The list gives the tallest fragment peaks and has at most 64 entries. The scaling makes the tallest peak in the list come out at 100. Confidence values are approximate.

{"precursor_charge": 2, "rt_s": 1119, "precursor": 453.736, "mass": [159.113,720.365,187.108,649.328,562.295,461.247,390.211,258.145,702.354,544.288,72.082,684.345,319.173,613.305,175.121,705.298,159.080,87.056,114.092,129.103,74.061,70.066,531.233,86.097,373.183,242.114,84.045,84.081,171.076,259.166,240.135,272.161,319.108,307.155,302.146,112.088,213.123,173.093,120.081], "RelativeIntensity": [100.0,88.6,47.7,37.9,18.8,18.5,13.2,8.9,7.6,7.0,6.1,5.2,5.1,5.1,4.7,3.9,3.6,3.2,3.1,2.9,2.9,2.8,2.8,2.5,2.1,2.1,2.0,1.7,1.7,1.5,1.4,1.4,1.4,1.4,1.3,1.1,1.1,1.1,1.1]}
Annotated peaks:
y1 +R 175.121
y3 +GS 319.173
y4 +A 390.211
y5 +A 461.247
y6 +T 562.295
y7 +S 649.328
y8 +A 720.365
b2 +SV 187.108
b3 +A 258.145
y3-NH3 302.146
y4-NH3 373.183
y6-H2O 544.288
y8-H2O 702.354
b3-H2O 240.135
a2 159.113
internal TA 173.093
immonium V 72.082
immonium T 74.061
immonium R-NH3 112.088
Rank 1: SVASTAAGSR (confidence 99%)
Modified residues: none; Calculated monoisotopic mass: 905.4567 Da; Backbone bonds with an ion: 7 of 9; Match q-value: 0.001; Source protein: Deubiquitinase DESI2 (DESI2, Q9BSY9); Neutral mass: 905.457 Da; Residues whose order the peaks leave open: S1-V2, G8-S9

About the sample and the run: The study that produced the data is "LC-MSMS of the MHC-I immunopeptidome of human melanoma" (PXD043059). Derived from Homo sapiens. No protease was used to prepare these peptides. Acquisition instrument: orbitrap.